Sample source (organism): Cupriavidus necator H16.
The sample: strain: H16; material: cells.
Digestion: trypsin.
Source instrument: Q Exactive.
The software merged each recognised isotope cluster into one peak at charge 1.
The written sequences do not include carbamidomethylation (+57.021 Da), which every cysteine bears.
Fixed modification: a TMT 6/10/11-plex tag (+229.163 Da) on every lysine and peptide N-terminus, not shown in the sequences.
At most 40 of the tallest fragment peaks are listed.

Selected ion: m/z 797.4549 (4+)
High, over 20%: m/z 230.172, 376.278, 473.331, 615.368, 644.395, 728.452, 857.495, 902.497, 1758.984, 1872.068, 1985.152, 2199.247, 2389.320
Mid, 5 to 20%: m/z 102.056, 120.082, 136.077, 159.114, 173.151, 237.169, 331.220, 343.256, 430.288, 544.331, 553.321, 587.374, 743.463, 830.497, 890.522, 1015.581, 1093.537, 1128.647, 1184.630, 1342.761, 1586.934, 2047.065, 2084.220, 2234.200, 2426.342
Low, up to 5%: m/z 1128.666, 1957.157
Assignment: TVNALEPFQKGDILVDGTSVGNPK
Probability correct: 99%
Precursor mass error: +0.0 ppm; Organism: Cupriavidus necator
Ion assignments: y2 at 473.33; b12 at 1758.98; b6 at 857.50; y4 at 644.40; b14 at 1985.15; intact tag at 230.17; b13 at 1872.07; b4 at 615.37; y1 at 376.28; b5 at 728.45; internal PFQKGD at 902.50; b16 at 2199.25; b15 at 2084.22; b10 at 1586.93; y2²⁺ at 237.17; y3 at 587.37; b19-H2O at 2426.34; b3 at 544.33; b17²⁺ at 1128.65; y5 at 743.46; y6 at 830.50; imm(F) at 120.08; imm(E) at 102.06; b2 at 430.29; b1 at 331.22; a14 at 1957.16